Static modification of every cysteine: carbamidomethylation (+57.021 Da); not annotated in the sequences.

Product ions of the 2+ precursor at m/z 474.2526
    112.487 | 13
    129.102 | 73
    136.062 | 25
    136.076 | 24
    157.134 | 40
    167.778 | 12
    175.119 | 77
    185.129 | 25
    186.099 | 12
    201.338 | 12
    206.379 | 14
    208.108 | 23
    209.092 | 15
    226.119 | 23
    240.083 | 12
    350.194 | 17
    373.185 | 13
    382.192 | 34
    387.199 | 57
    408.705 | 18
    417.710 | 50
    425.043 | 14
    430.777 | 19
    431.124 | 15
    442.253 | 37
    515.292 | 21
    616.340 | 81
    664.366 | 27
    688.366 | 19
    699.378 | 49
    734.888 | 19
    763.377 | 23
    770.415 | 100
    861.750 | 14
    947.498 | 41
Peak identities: 175.119 [y1 +R], 387.199 [y3 +PD], 515.292 [y4 +K], 616.340 [y5 +T], 763.377 [y6 +M[Oxidation]], 382.192 [y6(2+)], 417.710 [y7(2+) +A], 185.129 [b2 +LA], 699.378 [y6-CH4SO], 350.194 [y6-CH4SO(2+)], 373.185 [y6-H2O(2+)], 770.415 [y7-CH4SO], 408.705 [y7-H2O(2+)], 157.134 [a2], 442.253 [precursor-CH4SO(2+)], 947.498 [precursor]
Ranking:
#1 LAM[Oxidation]TKPDR | 0.99
Molecular formula: C39H70N12O13S
Mass error: +0.0 ppm
Cleavages seen: 6 of 7
Protein match: Cytoplasmic dynein 1 heavy chain 1 (DYNC1H1, Q14204)
Residues: 2039-2046
Organism: Homo sapiens
Observed mass: 946.491 Da
Cleavage: one end was not made by the enzyme

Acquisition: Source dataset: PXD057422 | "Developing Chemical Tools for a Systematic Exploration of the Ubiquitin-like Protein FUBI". The origin of the sample is Homo sapiens. The sample: strain: HEK293T; material: cell lysate pulldown; extract: neutravidin affinity pulldown. The digestion used trypsin. Instrument used: Orbitrap Exploris 480. The peak lists were processed by MaxQuant, which moves fragments of known charge to their 1+ m/z.